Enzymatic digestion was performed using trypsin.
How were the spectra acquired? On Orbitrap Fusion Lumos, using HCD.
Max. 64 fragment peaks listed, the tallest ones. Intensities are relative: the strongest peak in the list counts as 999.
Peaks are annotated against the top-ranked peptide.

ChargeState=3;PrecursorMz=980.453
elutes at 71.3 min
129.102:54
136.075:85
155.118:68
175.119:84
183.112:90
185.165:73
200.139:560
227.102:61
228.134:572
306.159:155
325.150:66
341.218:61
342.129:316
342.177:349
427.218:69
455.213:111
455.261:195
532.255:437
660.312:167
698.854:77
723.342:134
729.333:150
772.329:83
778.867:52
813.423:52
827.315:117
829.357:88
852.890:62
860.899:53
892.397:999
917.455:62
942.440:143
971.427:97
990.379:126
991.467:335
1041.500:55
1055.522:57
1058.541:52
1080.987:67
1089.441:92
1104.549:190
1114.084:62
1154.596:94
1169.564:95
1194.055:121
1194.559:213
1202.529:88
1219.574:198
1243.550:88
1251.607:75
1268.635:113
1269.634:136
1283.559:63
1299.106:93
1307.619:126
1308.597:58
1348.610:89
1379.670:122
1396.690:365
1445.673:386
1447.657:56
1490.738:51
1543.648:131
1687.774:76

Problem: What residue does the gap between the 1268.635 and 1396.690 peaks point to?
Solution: The gap comes to 128.055. The residue that fits is glutamine (Q), residue mass 128.059.

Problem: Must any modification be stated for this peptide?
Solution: Yes, the peptide carries phosphorylation on S19.

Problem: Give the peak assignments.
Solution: 175.119 y1 +R | 306.159 y2 +M | 532.255 y4 +PE | 660.312 y5 +Q | 827.315 y6 +S[+79.9663] | 990.379 y7 +Y | 1089.441 y8 +V | 1202.529 y9 +L | 1543.648 y12 +PED | 772.329 y12 2+ | 942.440 y23 3+ | 228.134 b2 +NL | 342.177 b3 +N | 455.261 b4 +I | 1154.596 b10 | 1268.635 b11 +N | 1396.690 b12 +Q | 698.854 b12 2+ | 729.333 y6-H3PO4 | 892.397 y7-H3PO4 | 991.467 y8-H3PO4 | 1104.549 y9-H3PO4 | 1219.574 y10-H3PO4 | 1348.610 y11-H3PO4 | 1445.673 y12-H3PO4 | 723.342 y12-H3PO4 2+ | 1687.774 y14-H3PO4 | 1194.055 y20-H3PO4 2+ | 1307.619 y22-H3PO4 2+ | 325.150 b3-NH3 | 1251.607 b11-NH3 | 1379.670 b12-NH3 | 860.899 b15-NH3 2+ | 1308.597 b22-H2O 2+ | 200.139 a2 | 227.102 int. PE | 341.218 int. LNI | 342.129 int. PED | 455.213 int. PEDL | 136.075 Y immonium | 1194.559 y20-H3PO4 2+ 13C | 1269.634 b11 13C

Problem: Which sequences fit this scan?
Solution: NLNIINTHAYNQPEDLVYS[+79.9663]QPEMR
Estimated probability: 99%